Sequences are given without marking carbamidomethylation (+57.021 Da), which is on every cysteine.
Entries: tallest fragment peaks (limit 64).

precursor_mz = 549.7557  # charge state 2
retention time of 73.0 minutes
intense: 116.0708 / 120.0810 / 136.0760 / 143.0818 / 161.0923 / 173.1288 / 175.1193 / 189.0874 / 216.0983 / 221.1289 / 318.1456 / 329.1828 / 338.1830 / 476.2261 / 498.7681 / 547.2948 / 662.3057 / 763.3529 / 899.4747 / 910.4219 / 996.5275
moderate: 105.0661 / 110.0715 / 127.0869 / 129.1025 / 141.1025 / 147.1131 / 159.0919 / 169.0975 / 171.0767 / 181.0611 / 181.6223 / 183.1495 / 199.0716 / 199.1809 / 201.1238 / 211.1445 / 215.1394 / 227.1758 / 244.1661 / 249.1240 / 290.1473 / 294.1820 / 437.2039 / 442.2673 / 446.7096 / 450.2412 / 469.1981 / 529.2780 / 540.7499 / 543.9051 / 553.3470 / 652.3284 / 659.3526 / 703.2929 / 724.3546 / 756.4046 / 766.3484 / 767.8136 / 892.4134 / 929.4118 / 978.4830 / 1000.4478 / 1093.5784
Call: STFTWWDR - near certain
Precursor mass error: +3.5 ppm; Cleavages seen: 6 of 7; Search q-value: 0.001; Neutral mass: 1097.497 Da; Residues whose order the peaks leave open: S1-T2
Ion assignments:
- 175.1193: y1
- 290.1473: y2
- 476.2261: y3
- 662.3057: y4
- 763.3529: y5
- 910.4219: y6
- 189.0874: b2
- 437.2039: b4
- 892.4134: y6-H2O
- 446.7096: y6-H2O 2+
- 171.0767: b2-H2O
- 318.1456: b3-H2O
- 161.0923: a2
- 540.7499: precursor-H2O 2+
- 221.1289: TF-CO internal
- 249.1240: TF internal
- 120.0810: imm. F
- 159.0919: imm. W

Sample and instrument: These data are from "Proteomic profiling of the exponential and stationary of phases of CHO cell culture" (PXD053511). The sample is from Cricetulus griseus. The protease used was trypsin. For these measurements the instrument was Orbitrap Eclipse and fragmentation was done by HCD.